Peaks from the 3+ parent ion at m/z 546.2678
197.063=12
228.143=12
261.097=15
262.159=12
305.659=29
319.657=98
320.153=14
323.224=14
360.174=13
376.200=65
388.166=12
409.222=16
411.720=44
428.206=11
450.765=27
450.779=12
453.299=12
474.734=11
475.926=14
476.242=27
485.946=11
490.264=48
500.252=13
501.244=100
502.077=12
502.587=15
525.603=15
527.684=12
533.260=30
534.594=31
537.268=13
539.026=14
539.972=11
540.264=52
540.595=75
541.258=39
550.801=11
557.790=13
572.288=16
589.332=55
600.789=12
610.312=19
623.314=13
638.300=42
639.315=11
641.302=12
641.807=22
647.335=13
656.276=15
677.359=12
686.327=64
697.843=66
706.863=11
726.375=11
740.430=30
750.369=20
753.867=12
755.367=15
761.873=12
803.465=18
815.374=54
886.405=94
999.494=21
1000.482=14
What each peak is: {"b4": 501.24, "b5++": 319.66, "y7": 886.41, "parent-NH3+++": 540.60, "y11-H2O++": 697.84, "b6++": 376.20, "y5": 686.33, "y6": 815.37, "parent-H2O+++": 540.26, "b7++": 411.72, "b5": 638.30, "b9++": 533.26, "b8++": 476.24, "y8": 999.49, "y12++": 750.37, "a5": 610.31, "y3": 409.22, "y4": 572.29, "y8++": 500.25, "b3": 388.17, "y11++": 706.86}
Shortlist:
* HSYLHLAENYFSR, probability 99%
Chemical formula: C75H105N21O21
Calculated monoisotopic mass: 1635.7794 Da
Precursor mass error: +1.3 ppm
Explained intensity: 56%
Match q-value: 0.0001
Source protein: Ubiquitin like modifier activating enzyme 7 (UBA7, F6Q4D3)
Position in protein: 878-890
Taxon: Bos taurus
Measured neutral mass: 1635.782 Da
Order not fixed by the main ion series: F11-R13

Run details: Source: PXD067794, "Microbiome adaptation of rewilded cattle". Taxon: Bos taurus. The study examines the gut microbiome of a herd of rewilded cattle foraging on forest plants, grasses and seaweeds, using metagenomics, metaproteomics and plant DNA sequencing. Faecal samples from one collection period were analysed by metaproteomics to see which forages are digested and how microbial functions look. Experimental condition: material: feces; setting: rewilded free-ranging herd, forest and coastal foraging; extract: microbial cell protein, in-gel tryptic digest. Protease used: trypsin. The mass spectrometer was timsTOF Pro.